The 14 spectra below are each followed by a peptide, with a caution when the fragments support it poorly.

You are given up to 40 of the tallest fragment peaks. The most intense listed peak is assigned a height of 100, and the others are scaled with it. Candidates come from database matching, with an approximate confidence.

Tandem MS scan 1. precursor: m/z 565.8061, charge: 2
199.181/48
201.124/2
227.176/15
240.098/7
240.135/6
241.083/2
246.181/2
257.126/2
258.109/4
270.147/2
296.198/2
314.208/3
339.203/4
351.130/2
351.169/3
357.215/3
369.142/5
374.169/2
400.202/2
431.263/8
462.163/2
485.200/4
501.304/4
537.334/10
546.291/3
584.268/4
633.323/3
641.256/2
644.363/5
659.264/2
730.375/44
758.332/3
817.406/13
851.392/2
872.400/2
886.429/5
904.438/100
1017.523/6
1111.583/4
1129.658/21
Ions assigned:
246.181: y2 +VK
431.263: y4 +GQ
546.291: y5 +D
633.323: y6 +S
730.375: y7 +P
817.406: y8 +S
904.438: y9 +S
1017.523: y10 +I
227.176: b2 +II
314.208: b3 +S
357.215: y3-NH3
400.202: y8-H2O++
886.429: y9-H2O
296.198: b3-H2O
199.181: a2
201.124: internal-IS
485.200: internal-PSDGQ
584.268: internal-PSDGQV
Sequence: IISSPSDGQVK
Certainty: 0.99
Runners-up: none close
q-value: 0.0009
Measured neutral mass: 1129.598 Da

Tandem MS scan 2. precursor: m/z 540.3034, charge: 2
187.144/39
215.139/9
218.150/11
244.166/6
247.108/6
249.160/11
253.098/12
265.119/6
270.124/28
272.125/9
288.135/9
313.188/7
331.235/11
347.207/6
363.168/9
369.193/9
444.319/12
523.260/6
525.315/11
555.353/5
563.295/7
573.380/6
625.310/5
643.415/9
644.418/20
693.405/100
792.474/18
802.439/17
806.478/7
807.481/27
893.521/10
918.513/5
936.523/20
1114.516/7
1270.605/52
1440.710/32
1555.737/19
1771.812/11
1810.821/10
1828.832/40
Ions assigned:
525.315: y5
693.405: y7 +PA
347.207: y7++
792.474: y8 +V
893.521: y9 +T
288.135: b2 +WT
270.124: b2-H2O
369.193: b3-H2O
Sequence: WTVPAPVGPR
Certainty: 0.90
Runners-up: none close
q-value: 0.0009
Measured neutral mass: 1078.592 Da

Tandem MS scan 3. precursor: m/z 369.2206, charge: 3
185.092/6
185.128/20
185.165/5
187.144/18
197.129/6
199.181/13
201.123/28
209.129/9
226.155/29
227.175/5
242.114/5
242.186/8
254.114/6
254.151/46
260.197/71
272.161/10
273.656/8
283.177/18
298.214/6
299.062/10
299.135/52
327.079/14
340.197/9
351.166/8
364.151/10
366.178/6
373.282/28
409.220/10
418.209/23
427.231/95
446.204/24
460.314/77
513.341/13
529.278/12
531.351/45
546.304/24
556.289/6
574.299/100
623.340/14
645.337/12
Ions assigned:
260.197: y2 +IK
373.282: y3 +L
187.144: y3++
460.314: y4 +S
531.351: y5 +A
226.155: b2 +KP
427.231: b5 +SGG
574.299: b6 +F
645.337: b7 +A
242.186: y2-H2O
513.341: y5-H2O
209.129: b2-NH3
409.220: b5-H2O
556.289: b6-H2O
546.304: a6
185.092: internal-PS
199.181: internal-LI-CO
201.123: internal-SL
227.175: internal-LI
242.114: internal-PSG
254.151: internal-ASL-H2O
272.161: internal-ASL
299.135: internal-PSGG
446.204: internal-PSGGF
Sequence: KPSGGFASLIK at M+1
Certainty: 0.99
Runners-up: none close
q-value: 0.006
Measured neutral mass: 1104.640 Da (M+1 peak)

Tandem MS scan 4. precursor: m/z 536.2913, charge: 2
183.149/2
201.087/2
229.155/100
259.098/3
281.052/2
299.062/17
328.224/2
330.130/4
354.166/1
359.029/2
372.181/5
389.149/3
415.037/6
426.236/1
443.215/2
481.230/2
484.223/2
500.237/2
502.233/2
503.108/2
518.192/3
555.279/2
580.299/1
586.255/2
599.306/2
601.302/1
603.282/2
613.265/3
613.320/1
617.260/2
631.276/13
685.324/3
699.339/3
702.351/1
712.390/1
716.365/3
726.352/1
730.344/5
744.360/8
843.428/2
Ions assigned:
229.155: y2 +PL
328.224: y3 +V
502.233: b5
631.276: b6 +E
744.360: b7 +I
843.428: b8 +V
484.223: b5-H2O
613.265: b6-H2O
726.352: b7-H2O
603.282: a6
716.365: a7
201.087: internal-AE
330.130: internal-AEE
389.149: internal-GMAE
443.215: internal-AEEI
Sequence: IGMAEEIVPL
Certainty: 0.75
Runners-up: none close
Measured neutral mass: 1070.568 Da

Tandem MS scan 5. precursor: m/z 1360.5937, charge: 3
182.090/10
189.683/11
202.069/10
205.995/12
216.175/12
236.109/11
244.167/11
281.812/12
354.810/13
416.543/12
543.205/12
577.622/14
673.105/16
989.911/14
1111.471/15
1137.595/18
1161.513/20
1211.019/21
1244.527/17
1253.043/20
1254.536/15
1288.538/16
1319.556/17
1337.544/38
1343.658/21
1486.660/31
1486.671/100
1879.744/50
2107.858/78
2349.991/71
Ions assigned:
244.167: y2 +PK
1161.513: y10
1486.660: y13 +PID
1337.544: b14
1879.744: b19
989.911: b20++ +V
2107.858: b21 +E
2349.991: b23 +IE
1211.019: b24++ +A
1319.556: b14-H2O
1253.043: b25-NH3++
1288.538: b26-NH3++
543.205: internal-PESND
Sequence: GNGSSSHGSAHEQTPESNDVEIEATAPIDDNTDDDNKPK at M+1
Certainty: 0.60
Runners-up: none close
Measured neutral mass: 4078.759 Da (M+1 peak)

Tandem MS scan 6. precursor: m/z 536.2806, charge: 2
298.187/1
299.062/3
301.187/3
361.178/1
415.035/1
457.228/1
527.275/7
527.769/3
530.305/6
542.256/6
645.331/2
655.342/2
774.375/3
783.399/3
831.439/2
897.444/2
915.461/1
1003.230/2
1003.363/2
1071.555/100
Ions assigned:
530.305: y4
645.331: y5 +D
774.375: y6 +E
298.187: b2 +[+27.9949]-IR
542.256: b4 +ED
655.342: b5 +L
783.399: b6 +Q
897.444: b7 +N
457.228: y7-NH3++
527.275: prec-H2O++
527.769: prec-NH3++
1071.555: prec
Sequence: [+27.9949]-IREDLQNR
Certainty: 0.75
Runners-up: none close
Measured neutral mass: 1070.547 Da

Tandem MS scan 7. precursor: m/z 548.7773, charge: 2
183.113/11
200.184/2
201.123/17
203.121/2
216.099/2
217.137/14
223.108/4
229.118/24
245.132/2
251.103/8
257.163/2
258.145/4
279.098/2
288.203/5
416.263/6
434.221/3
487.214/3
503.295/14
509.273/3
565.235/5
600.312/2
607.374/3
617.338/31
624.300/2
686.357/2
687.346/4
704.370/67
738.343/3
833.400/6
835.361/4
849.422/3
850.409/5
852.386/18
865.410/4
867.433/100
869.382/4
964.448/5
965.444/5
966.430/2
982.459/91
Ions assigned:
288.203: y2 +IR
416.263: y3 +Q
503.295: y4 +S
617.338: y5 +N
704.370: y6 +S
867.433: y7 +Y
434.221: y7++
982.459: y8 +D
229.118: b2 +ID
600.312: y5-NH3
686.357: y6-H2O
687.346: y6-NH3
849.422: y7-H2O
850.409: y7-NH3
964.448: y8-H2O
201.123: a2
216.099: internal-SQ
223.108: internal-YS-CO
251.103: internal-YS
279.098: internal-DY
965.444: y8-H2O M+1
Sequence: IDYSNSQIR at M+1
Certainty: 0.99
Runners-up: none close
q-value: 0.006
Measured neutral mass: 1095.540 Da (M+1 peak)

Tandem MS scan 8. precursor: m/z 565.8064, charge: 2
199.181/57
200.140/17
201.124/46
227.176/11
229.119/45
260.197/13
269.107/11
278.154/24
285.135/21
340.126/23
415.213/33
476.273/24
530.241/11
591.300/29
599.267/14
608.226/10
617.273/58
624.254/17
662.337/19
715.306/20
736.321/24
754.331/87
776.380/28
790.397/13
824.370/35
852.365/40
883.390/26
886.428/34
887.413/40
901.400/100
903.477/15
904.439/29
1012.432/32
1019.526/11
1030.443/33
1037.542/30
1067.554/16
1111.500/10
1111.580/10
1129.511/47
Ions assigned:
260.197: y2 +LK
476.273: y4 +SE
591.300: y5 +N[+0.9840]
662.337: y6 +A
776.380: y7 +N
904.439: y8 +Q
227.176: b2 +LI
886.428: y8-H2O
887.413: y8-NH3
199.181: a2
Sequence: LIQNAN[+0.9840]SELK
Certainty: 0.99
Runners-up: none close
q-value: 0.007
Measured neutral mass: 1129.598 Da

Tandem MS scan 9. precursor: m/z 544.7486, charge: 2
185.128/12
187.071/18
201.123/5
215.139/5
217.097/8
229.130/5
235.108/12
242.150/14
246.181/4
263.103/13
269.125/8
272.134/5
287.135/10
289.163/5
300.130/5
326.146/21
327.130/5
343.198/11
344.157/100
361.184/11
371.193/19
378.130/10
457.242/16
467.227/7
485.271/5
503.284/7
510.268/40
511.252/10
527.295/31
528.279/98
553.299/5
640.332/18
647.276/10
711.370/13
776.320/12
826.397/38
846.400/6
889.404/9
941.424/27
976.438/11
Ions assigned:
246.181: y2 +VK
553.299: y5 +SGY
640.332: y6 +S
711.370: y7 +A
826.397: y8 +D
941.424: y9 +D
263.103: b2 +FD
378.130: b3 +D
235.108: a2
Sequence: FDDASSGYVK
Certainty: 0.99
Runners-up: none close
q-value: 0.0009
Measured neutral mass: 1087.483 Da

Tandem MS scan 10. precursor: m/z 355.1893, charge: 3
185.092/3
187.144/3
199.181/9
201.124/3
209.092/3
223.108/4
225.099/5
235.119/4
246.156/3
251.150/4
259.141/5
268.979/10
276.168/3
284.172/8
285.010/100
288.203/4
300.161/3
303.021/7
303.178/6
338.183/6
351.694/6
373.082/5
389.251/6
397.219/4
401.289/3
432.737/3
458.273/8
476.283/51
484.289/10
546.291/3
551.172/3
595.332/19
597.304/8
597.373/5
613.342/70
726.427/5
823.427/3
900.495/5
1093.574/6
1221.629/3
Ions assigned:
276.168: y2 +TR
389.251: y3 +L
476.283: y4 +S
613.342: y5 +H
726.427: y6 +I
900.495: y8 +SS
259.141: y2-NH3
458.273: y4-H2O
595.332: y5-H2O
223.108: a2
201.124: internal-SI
225.099: internal-HS
251.150: internal-IH
338.183: internal-SIH
Sequence: YSSIHSLTR
Certainty: 0.99
Runners-up: none close
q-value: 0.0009
Measured neutral mass: 1062.546 Da

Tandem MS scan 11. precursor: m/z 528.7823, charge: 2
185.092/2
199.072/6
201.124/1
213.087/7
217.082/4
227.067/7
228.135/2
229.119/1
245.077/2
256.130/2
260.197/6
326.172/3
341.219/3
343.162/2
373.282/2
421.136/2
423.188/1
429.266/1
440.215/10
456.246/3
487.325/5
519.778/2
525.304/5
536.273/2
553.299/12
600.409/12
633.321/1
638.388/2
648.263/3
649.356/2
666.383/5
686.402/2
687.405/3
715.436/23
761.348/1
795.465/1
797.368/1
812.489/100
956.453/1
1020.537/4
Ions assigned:
260.197: y2 +LK
373.282: y3 +I
487.325: y4 +N
600.409: y5 +L
715.436: y6 +D
812.489: y7 +P
245.077: b2 +[+27.9949]-SE
797.368: b7
795.465: y7-NH3
227.067: b2-H2O
217.082: a2
519.778: prec-H2O++
185.092: internal-PD-CO
201.124: internal-DL-CO
213.087: internal-PD
228.135: internal-LN
229.119: internal-DL
326.172: internal-PDL
341.219: internal-LNI
343.162: internal-DLN
440.215: internal-PDLN
456.246: internal-DLNI
553.299: internal-PDLNI
666.383: internal-PDLNIL
Sequence: [+27.9949]-SEPDLNILK
Certainty: 0.80
Runners-up: S[+27.9949]EPDLNILK, probability 0.05
The fragments leave the site open.
Measured neutral mass: 1055.550 Da

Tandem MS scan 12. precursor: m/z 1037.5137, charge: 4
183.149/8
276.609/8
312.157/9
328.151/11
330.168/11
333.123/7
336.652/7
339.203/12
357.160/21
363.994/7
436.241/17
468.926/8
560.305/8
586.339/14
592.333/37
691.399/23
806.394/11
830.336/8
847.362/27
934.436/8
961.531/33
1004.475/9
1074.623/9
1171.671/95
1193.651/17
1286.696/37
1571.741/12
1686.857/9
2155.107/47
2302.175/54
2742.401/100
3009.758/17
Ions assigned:
436.241: y4
592.333: y6 +GV
691.399: y7 +V
961.531: y10 +GNV
1074.623: y11 +L
1171.671: y12 +P
586.339: y12++
2155.107: y20
2302.175: y21 +F
2742.401: y25
330.168: b3 +DTL
847.362: b8
312.157: b3-H2O
830.336: b8-NH3
328.151: internal-PTE
333.123: internal-NAM[+15.9949]
339.203: internal-PLQ
357.160: internal-PMQ
Sequence: DTLNAM[+15.9949]NAPLQGYPTELFPMQLYTLDPLGNVVGVTSTK, carrying a sodium ion in place of a proton (+21.982 Da) at an undetermined site
Certainty: 0.40
Runners-up: none close
Measured neutral mass: 4146.026 Da

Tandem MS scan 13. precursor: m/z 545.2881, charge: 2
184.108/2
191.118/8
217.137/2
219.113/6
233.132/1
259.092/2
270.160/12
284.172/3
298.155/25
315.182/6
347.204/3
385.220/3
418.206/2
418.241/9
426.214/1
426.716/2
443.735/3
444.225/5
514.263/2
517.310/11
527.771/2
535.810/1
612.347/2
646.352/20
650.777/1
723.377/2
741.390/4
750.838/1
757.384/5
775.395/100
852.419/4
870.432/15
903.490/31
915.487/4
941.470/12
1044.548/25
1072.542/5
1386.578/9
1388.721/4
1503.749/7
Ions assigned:
347.204: y3 +ATR
418.241: y4 +A
517.310: y5 +V
646.352: y6 +E
775.395: y7 +E
903.490: y8 +K
315.182: b2 +WK
444.225: b3 +E
757.384: y7-H2O
443.735: y8-NH3++
298.155: b2-NH3
426.214: b3-H2O
259.092: internal-EE
Sequence: WKEEVAATR
Certainty: 0.99
Runners-up: none close
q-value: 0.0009
Measured neutral mass: 1088.562 Da

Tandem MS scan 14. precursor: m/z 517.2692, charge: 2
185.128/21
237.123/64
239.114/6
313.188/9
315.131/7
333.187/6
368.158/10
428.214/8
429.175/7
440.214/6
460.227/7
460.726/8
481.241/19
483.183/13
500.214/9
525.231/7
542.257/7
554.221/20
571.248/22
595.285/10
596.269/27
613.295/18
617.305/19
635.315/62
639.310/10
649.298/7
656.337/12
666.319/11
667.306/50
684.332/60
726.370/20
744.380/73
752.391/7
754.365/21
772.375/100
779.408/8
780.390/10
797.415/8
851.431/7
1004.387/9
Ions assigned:
237.123: y2 +AF
185.128: b2 +IA
613.295: b7
684.332: b8 +A
797.415: b9 +L
595.285: b7-H2O
596.269: b7-NH3
666.319: b8-H2O
667.306: b8-NH3
779.408: b9-H2O
780.390: b9-NH3
851.431: b10-NH3
656.337: a8
313.188: internal-AGAL
315.131: internal-DAGA
Sequence: IAANDAGALAF
Certainty: 0.80
Runners-up: none close
Measured neutral mass: 1032.524 Da

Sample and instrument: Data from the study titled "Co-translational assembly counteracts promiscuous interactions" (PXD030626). The biological source of the sample is Saccharomyces cerevisiae. Protease used: trypsin. Run on Orbitrap Fusion Lumos. Where isotope peaks gave a fragment's charge, it was converted to its singly charged m/z.